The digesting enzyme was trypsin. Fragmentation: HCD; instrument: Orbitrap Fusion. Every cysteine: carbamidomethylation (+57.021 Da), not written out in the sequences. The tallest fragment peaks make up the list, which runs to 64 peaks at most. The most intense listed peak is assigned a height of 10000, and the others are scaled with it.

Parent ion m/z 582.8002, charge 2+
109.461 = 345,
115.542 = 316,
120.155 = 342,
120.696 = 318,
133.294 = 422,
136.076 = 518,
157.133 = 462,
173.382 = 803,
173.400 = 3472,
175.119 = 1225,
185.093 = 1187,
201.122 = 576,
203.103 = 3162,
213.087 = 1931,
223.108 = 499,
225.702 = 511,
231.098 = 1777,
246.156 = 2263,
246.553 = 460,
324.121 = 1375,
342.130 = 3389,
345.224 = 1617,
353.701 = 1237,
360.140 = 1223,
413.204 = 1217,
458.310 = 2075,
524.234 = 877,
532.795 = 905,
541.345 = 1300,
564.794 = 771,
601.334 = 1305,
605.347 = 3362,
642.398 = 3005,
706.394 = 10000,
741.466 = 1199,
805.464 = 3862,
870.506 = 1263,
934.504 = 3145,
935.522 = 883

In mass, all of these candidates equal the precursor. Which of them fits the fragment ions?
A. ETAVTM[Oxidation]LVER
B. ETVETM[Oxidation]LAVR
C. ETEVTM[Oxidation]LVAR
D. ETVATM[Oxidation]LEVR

C. For the b and y ions, the match counts are 3 for A, 8 for B, 11 for C and 3 for D.

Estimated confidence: 99%
Ions assigned: 175.12: y1; 201.12: int(VT); 203.10: a2; 213.09: b2-H2O; 231.10: b2; 246.16: y2; 342.13: b3-H2O; 345.22: y3; 353.70: y6++; 360.14: b3; 458.31: y4; 541.35: y5-CH4SO; 605.35: y5; 642.40: y6-CH4SO; 706.39: y6; 741.47: y7-CH4SO; 805.46: y7; 870.51: y8-CH4SO; 934.50: y8